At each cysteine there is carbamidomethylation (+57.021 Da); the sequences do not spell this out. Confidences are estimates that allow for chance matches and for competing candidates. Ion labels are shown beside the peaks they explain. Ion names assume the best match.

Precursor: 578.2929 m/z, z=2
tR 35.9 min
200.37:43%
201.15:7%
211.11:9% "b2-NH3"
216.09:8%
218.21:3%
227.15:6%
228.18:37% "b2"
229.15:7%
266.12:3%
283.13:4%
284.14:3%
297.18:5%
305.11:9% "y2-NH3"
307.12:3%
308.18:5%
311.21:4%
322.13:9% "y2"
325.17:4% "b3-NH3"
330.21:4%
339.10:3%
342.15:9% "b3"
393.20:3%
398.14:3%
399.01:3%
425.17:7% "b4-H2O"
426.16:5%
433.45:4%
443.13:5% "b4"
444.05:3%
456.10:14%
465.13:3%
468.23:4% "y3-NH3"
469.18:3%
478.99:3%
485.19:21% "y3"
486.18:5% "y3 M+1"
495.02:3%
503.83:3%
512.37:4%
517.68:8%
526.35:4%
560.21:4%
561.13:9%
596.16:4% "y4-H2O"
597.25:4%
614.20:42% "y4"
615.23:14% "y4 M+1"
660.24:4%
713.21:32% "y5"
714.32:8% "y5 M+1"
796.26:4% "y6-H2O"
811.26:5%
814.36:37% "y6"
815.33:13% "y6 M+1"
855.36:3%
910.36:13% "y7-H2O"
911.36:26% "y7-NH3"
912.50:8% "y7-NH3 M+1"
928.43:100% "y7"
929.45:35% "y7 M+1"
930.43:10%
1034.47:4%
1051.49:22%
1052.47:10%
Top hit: NLNTVEYFR
Estimated confidence: 99%
PTMs: none
Molecular formula: C52H78N14O16
Precursor error: -0.7 ppm
Bond coverage: 6 of 8
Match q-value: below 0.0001
Source protein: Polyketide biosynthesis acyltransferase homolog PksD (pksD, O34877)
Protein positions: 308-316
Species: Bacillus subtilis
Observed mass: 1154.571 Da
Residues whose order the peaks leave open: N1-L2, F8-R9

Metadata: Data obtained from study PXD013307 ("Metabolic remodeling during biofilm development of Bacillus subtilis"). The biological material was derived from Bacillus subtilis subsp. subtilis NCIB 3610 = ATCC 6051 = DSM 10. Experimental condition: strain: NCIB 3610; material: pellicle biofilm cells; time: 28 h. The digesting enzyme was trypsin. Peptide fragmentation: HCD. Fragment masses are of low resolution, good to about 0.5 m/z.